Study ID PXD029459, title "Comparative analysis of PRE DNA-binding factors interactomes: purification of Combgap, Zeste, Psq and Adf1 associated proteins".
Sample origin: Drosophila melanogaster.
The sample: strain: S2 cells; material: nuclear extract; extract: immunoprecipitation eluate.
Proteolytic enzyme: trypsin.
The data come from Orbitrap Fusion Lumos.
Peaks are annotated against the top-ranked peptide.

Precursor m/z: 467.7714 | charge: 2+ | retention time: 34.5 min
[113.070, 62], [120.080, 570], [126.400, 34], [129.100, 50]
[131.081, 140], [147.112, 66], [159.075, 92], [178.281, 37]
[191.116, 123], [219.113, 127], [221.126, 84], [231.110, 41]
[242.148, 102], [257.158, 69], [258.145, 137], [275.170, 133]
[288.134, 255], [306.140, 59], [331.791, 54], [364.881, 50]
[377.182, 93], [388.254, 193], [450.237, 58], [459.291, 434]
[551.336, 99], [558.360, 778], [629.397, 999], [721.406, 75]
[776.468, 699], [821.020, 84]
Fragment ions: {"y1": 147.112, "y2": 275.170, "y3": 388.254, "y4": 459.291, "y5": 558.360, "y6": 629.397, "y7": 776.468, "b2": 159.075, "b3": 306.140, "b4": 377.182, "y2-H2O": 257.158, "y2-NH3": 258.145, "b3-H2O": 288.134, "a2": 131.081, "FA-CO internal": 191.116, "FA internal": 219.113, "LQ internal": 242.148, "immonium F": 120.080}
Leading candidate: GTFAVALQK
How sure: confident
Modified residues: none | Molecular formula: C43H71N11O12 | Calculated monoisotopic mass: 933.5284 Da | Intensity explained: 87% | Backbone bonds with an ion: 7 of 8 | Observed mass: 933.528 Da